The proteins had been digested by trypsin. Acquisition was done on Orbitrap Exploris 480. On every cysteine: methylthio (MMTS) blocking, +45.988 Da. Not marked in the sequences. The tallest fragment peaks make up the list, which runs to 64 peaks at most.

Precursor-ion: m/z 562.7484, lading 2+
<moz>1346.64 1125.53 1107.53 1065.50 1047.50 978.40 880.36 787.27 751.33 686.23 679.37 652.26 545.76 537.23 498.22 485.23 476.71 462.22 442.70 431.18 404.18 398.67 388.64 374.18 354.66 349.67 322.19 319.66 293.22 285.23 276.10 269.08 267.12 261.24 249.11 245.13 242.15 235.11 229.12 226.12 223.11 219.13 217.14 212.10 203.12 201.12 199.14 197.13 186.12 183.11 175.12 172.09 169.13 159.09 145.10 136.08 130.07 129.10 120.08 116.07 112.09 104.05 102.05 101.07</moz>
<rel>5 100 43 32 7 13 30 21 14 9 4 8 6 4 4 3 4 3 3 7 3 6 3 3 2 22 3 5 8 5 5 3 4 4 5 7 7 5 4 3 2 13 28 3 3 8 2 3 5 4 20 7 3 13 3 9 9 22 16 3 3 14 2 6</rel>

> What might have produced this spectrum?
{"MIEVVCNDR": "very strong"}

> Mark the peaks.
{"Imm-M": 104.05, "Imm-R-NH3": 112.09, "y1": 175.12, "a2": 217.14, "b2": 245.13, "b3": 374.18, "y3": 404.18, "y5": 652.26, "y6": 751.33, "y7": 880.36}

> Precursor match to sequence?
The error is -0.2 ppm, given a calculated m/z of 562.7485.

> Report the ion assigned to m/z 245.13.
m/z 245.13: b2, the first 2 residues (MI), charge 1+.

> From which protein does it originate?
Ubiquitin-like protein 5 (UBL5, A0AAD8CNQ6, Acipenser oxyrinchus), residues 1 to 9.